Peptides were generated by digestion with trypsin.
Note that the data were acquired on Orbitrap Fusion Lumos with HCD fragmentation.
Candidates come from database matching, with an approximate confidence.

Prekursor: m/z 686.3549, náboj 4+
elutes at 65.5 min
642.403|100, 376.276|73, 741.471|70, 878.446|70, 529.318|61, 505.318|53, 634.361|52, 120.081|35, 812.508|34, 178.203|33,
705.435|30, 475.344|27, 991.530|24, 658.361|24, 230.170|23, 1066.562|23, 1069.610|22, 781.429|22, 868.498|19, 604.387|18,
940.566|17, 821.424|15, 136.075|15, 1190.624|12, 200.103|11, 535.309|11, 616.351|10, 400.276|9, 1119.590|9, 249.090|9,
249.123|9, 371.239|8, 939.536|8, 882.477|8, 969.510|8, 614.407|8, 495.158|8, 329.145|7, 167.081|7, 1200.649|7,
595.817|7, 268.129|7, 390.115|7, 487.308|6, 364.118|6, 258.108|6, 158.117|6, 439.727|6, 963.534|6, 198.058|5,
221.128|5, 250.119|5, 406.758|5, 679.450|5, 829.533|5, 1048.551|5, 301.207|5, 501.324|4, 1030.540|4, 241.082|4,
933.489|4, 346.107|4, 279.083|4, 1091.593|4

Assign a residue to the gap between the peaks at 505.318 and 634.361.
The interval measures 129.043 and matches glutamate (E), residue mass 129.043.

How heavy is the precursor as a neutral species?
2741.390 Da, which is the difference m/z − 1.00728 multiplied by 4.

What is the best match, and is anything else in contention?
1) [+229.1629]-AVEIVAQEMM[+15.9949]TDLPSTFEEK[+229.1629], probability 90%
2) [+229.1629]-AVEIVAQEM[+15.9949]MTDLPSTFEEK[+229.1629], probability 10%

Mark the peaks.
120.081 -> immonium F, 200.103 -> internal-AQ, 221.128 -> internal-TF-CO, 230.170 -> tag ion, 249.090 -> internal-M[+15.9949]T, 249.123 -> internal-TF, 258.108 -> internal-QE, 279.083 -> internal-MM[+15.9949], 301.207 -> b1, 329.145 -> internal-AQE, 346.107 -> internal-M[+15.9949]TD-H2O, 364.118 -> internal-M[+15.9949]TD, 376.276 -> y1, 400.276 -> b2, 487.308 -> y2-H2O, 495.158 -> internal-MM[+15.9949]TD, 501.324 -> a3, 505.318 -> y2, 529.318 -> b3, 614.407 -> a4, 616.351 -> y3-H2O, 634.361 -> y3, 642.403 -> b4, 741.471 -> b5, 781.429 -> y4, 812.508 -> b6, 882.477 -> y5, 940.566 -> b7, 969.510 -> y6, 1048.551 -> y7-H2O, 1066.562 -> y7, 1069.610 -> b8, 1200.649 -> b9

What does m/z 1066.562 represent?
m/z 1066.562 is labelled y7, which refers to the last 7 residues (PSTFEEK), charge 1+.

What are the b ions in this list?
b1, b2, b3, b4, b5, b6, b7, b8 and b9.